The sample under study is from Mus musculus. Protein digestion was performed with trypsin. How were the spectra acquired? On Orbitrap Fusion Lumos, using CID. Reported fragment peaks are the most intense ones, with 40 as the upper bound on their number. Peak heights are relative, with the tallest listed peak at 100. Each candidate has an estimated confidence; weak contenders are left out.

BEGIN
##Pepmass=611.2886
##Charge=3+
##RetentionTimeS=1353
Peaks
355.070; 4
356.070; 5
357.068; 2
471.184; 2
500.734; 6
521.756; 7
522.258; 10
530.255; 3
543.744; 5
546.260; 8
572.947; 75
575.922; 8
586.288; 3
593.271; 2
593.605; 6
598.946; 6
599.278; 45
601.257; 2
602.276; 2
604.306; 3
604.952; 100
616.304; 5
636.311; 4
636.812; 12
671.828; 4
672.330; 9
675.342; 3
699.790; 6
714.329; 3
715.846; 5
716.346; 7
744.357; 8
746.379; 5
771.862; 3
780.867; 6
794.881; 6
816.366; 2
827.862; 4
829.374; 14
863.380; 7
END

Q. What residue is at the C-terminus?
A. R (arginine).

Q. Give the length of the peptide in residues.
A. Its length is 16 residues.

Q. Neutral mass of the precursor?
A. The expression (m/z − 1.00728) × 3 evaluates to 1830.844 Da.

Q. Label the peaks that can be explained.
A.
y15+++	572.95
b15++	829.37
y13++	716.35
y14++	780.87
b9++	543.74
y7+	746.38
y11++	616.30
y14-H2O++	771.86
y6+	675.34
b13++	714.33
y5+	604.31
b5+	601.26

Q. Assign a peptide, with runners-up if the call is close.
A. DREAEREAEAAQATER
Match confidence: 0.99
Not ruled out: nothing close